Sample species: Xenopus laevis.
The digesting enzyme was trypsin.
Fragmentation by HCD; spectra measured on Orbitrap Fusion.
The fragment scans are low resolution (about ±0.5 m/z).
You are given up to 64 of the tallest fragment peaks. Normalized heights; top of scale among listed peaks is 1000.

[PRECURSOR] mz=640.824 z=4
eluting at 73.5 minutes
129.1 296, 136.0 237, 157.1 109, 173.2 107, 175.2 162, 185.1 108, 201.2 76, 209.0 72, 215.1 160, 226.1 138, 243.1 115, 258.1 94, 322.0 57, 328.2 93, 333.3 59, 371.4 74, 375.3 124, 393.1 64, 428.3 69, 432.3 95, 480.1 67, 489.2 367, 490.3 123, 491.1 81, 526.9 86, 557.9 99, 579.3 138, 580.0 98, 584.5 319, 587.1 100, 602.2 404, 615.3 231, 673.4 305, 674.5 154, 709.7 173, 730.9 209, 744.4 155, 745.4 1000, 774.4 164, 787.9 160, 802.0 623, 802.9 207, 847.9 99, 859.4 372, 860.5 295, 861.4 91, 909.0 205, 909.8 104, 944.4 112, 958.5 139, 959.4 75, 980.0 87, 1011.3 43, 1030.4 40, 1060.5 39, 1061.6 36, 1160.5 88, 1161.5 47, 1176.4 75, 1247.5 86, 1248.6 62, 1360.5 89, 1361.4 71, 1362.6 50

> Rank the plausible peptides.
* NKPDDYQGGRTADAIVDAALNSLR (99%)

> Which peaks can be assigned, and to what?
745.4	b14(2+)
802.0	b15(2+)
602.2	y5
859.4	y8
489.2	y4
673.4	y6
136.0	immonium Y
909.0	b17(2+)
709.7	b13(2+)
175.2	y1
215.1	a2
744.4	y7
674.5	y6 M+1
958.5	y9
226.1	b2-NH3
375.3	y3
490.3	y4 M+1
243.1	b2
944.4	b18(2+)
157.1	y1-H2O
980.0	b19(2+)
959.4	y9 M+1

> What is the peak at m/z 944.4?
The peak at m/z 944.4 is b18(2+): the first 18 residues (NKPDDYQGGRTADAIVDA), charge 2+.

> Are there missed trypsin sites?
Yes: after R10 (1 in all).